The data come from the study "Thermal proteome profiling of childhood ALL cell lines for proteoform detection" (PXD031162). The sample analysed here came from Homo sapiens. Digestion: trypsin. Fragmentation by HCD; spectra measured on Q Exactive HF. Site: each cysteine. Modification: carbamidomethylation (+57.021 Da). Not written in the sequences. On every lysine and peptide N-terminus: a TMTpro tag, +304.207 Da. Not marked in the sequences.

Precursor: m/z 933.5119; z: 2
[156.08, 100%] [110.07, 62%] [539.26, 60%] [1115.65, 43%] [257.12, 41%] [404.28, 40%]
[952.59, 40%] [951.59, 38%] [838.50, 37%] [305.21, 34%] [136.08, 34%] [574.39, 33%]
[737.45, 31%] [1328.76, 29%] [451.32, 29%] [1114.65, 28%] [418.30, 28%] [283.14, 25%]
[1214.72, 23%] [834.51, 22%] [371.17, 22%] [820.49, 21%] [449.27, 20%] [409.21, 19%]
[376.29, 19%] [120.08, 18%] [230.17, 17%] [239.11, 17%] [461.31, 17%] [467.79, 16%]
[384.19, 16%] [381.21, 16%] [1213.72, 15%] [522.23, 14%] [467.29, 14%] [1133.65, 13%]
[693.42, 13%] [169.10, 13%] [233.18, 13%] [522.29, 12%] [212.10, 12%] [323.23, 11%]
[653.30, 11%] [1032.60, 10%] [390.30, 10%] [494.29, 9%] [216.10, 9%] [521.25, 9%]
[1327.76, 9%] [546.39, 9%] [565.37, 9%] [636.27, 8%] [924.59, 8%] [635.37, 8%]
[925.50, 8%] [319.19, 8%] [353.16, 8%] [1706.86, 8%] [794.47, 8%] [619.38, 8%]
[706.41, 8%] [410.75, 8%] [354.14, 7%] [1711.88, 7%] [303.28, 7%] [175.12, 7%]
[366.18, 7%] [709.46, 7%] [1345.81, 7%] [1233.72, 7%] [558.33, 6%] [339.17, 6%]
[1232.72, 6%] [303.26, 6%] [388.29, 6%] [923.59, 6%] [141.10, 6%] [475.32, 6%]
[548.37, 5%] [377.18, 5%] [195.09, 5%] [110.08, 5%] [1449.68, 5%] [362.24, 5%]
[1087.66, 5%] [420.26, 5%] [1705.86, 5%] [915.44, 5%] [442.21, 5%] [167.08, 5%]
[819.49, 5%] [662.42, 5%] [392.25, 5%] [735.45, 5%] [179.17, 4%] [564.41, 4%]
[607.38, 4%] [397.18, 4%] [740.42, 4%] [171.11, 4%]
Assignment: VGLYTIYVNPANTH - 0.99
Modifications: only the fixed ones
Calculated monoisotopic mass: 1865.0008 Da
Mass error: +4.5 ppm
Bond coverage: 13 of 13
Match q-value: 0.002
Neutral mass: 1865.009 Da
Specificity: one end was not made by the enzyme
Marked peaks:
m/z 110.07: immonium H
m/z 136.08: immonium Y
m/z 141.10: internal-PA-CO
m/z 156.08: y1
m/z 169.10: internal-PA
m/z 171.11: internal-GL
m/z 212.10: internal-NP
m/z 216.10: internal-NT
m/z 239.11: y2-H2O
m/z 257.12: y2
m/z 283.14: internal-NPA
m/z 305.21: cleaved tag
m/z 353.16: y3-H2O
m/z 354.14: y3-NH3
m/z 371.17: y3
m/z 376.29: a1
m/z 377.18: internal-YVN
m/z 384.19: internal-PANT
m/z 397.18: internal-NPAN
m/z 404.28: b1
m/z 442.21: y4
m/z 461.31: b2
m/z 521.25: y5-H2O
m/z 522.23: y5-NH3
m/z 539.26: y5
m/z 546.39: a3
m/z 574.39: b3
m/z 636.27: y6-NH3
m/z 653.30: y6
m/z 709.46: a4
m/z 737.45: b4
m/z 820.49: b5-H2O
m/z 838.50: b5
m/z 915.44: y8
m/z 923.59: a6
m/z 951.59: b6
m/z 952.59: b6 isotope
m/z 1114.65: b7
m/z 1213.72: b8
m/z 1327.76: b9